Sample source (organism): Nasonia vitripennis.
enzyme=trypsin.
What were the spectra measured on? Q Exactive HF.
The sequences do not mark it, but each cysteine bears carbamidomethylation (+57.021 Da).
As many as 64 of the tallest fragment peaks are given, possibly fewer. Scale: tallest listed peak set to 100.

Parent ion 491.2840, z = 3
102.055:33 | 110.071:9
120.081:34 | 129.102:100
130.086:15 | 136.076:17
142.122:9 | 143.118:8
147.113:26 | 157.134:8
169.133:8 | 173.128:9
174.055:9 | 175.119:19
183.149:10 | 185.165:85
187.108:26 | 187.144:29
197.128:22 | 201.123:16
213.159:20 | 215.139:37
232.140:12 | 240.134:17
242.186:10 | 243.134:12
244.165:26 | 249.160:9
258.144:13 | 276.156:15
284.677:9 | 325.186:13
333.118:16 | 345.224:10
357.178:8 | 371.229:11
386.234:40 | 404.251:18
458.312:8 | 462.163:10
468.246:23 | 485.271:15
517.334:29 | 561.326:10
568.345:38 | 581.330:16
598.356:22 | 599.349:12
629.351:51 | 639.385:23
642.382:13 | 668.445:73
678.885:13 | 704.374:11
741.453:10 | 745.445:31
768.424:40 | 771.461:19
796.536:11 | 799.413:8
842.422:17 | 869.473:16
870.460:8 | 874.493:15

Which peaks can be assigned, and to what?
  147.113 y1
  276.156 y2
  404.251 y3
  517.334 y4
  745.445 y6
  874.493 y7
  242.186 b2
  371.229 b3
  485.271 b4
  598.356 b5
  842.422 b7
  129.102 y1-18
  130.086 y1-17
  258.144 y2-18
  468.246 b4-17
  581.330 b5-17
  357.178 int(IEN)
  102.055 imm. E

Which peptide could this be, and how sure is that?
KIENLEDLLKEK, probability 99%

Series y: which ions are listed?
y1, y2, y3, y4, y6 and y7.

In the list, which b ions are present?
b2, b3, b4, b5 and b7.